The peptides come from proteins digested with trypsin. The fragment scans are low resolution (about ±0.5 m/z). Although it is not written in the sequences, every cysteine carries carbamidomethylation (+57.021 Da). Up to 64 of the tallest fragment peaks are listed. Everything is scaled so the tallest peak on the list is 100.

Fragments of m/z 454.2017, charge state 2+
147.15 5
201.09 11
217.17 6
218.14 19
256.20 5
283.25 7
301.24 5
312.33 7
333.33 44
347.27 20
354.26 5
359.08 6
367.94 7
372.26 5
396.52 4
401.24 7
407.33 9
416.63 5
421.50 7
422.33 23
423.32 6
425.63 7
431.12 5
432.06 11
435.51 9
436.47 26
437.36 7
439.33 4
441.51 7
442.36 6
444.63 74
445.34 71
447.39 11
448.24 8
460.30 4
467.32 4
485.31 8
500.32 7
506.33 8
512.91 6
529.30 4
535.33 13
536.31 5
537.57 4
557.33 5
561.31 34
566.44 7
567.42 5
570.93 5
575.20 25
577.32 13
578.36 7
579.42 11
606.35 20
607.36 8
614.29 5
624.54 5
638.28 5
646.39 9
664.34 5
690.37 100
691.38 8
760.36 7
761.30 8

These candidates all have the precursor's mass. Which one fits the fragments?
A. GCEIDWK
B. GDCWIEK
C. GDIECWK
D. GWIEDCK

A (GCEIDWK).

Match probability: 99%
Ion assignments: y1 147.15, b2-NH3 201.09, b2 218.14, y2 333.33, b3 347.27, p-H2O++ 445.34, y3 448.24, b4 460.30, y4 561.31, b5 575.20, y5 690.37, y5 isotope 691.38, b6 761.30